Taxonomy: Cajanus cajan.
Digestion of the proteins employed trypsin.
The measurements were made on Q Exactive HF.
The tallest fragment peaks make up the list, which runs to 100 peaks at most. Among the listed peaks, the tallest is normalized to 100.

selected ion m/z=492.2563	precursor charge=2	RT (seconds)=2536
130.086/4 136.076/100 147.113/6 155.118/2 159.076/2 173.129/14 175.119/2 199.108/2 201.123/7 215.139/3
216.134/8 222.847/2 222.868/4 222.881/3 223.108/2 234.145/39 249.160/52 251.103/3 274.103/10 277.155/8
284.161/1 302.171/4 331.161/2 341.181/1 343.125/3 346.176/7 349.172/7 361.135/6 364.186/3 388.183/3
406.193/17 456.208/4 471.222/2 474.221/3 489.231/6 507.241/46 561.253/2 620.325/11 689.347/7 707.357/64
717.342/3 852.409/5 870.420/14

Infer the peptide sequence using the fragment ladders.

The precursor at m/z 492.2563, charge 2+, has a neutral mass of 982.498 Da.

The y ions, taken from the C-terminus, build up from water plus a proton (19.018):
y1 147.113: +128.095 = K
y2 234.145: +87.032 = S
y3 349.172: +115.027 = D
y4 406.193: +57.021 = G
y5 507.241: +101.048 = T
y6 620.325: +113.084 = L/I
y7 707.357: +87.032 = S
y8 870.420: +163.063 = Y
Last y ion to MH+: 113.09 = L/I

b series (read from the N-terminus; start 1.007, a proton):
b2 277.155: +276.148 = possibly L/I + Y (order not shown)
b3 364.186: +87.031 = S

Matched to LYSITGDSK, 982.497 Da calc. The ladders do not distinguish L from I.

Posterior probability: 0.99
Fragment assignments:
130.086: y1-NH3
136.076: Y immonium
147.113: y1
159.076: int. TG
173.129: int. SI-CO
201.123: int. SI
215.139: int. IT
216.134: y2-H2O
223.108: int. YS-CO
234.145: y2
249.160: a2
251.103: int. YS
274.103: int. TGD
277.155: b2
284.161: int. SIT-H2O
302.171: int. SIT
331.161: y3-H2O
346.176: b3-H2O
349.172: y3
361.135: int. TGDS
364.186: b3
388.183: y4-H2O
406.193: y4
489.231: y5-H2O
507.241: y5
620.325: y6
689.347: y7-H2O
707.357: y7
852.409: y8-H2O
870.420: y8